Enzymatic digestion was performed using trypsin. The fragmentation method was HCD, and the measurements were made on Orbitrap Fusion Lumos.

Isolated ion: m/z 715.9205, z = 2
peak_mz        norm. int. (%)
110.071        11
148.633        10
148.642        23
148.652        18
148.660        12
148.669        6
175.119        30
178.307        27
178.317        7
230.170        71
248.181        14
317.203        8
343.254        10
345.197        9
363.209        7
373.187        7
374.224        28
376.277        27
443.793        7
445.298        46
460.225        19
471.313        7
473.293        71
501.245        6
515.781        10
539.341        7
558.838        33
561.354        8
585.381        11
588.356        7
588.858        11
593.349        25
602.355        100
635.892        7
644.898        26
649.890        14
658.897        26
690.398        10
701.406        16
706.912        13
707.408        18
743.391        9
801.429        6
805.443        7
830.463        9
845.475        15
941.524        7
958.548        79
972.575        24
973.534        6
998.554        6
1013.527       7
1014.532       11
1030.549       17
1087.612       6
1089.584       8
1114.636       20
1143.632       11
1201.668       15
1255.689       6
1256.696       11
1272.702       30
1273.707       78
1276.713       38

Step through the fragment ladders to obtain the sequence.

In neutral form, the 2+ precursor at m/z 715.9205 has a mass of 1429.826 Da.

The y-ion series, read from the C-terminus, with a start of 19.018 (water plus a proton):
y1 175.119: +156.101 = R
y? 958.548: +783.429 = a stretch of undetermined residues
y? 1114.636: +156.088 = a gap that fits R, or G + V (order open)
End of the y ladder to MH+: 316.20 = S with the terminal +229.16

We read the b series from the N-terminus, starting from a proton (1.007):
b1 317.203: +316.196 = S with the terminal +229.16
b2 374.224: +57.021 = G
b3 473.293: +99.069 = V
b? 845.475: +372.182 = a stretch of undetermined residues
b? 973.534: +128.059 = Q
b? 1030.549: +57.015 = G
b? 1143.632: +113.083 = L/I
Final b -> MH+ less water: 269.19 = a gap that fits L/I + R (order open)

b 1143.632 plus y 175.119 differs from the neutral mass plus two protons by 113.09 = L/I

So far the sequence reads (+229.16)-SGV[372.182]QGLLR, with masses in place of the unread parts. Mass does not tell L from I, so L stands for either.

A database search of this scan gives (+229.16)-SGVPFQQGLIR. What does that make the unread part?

Gap 372.182 -> PFQ (372.180)
Calculated mass 1429.824 Da; observed 1429.826 Da.

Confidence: 99%
Explained peaks: y1 175.119; whole tag 230.170; b1 317.203; int PFQ 373.187; b2 374.224; a3 445.298; b3 473.293; int PFQQ 501.245; precursor-H2O²⁺ 706.912; precursor-NH3²⁺ 707.408; b6 845.475; y8-NH3 941.524; y8 958.548; b7 973.534; b8-NH3 1013.527; b8 1030.549; y10 1114.636; b9 1143.632
Probably co-isolated: (+229.16)-IGATEPSELSIQENAK(+229.16) [z=3] - y1 376.277; b3 471.313; y3 561.354; y4 690.398; b5 701.406; b8 1014.532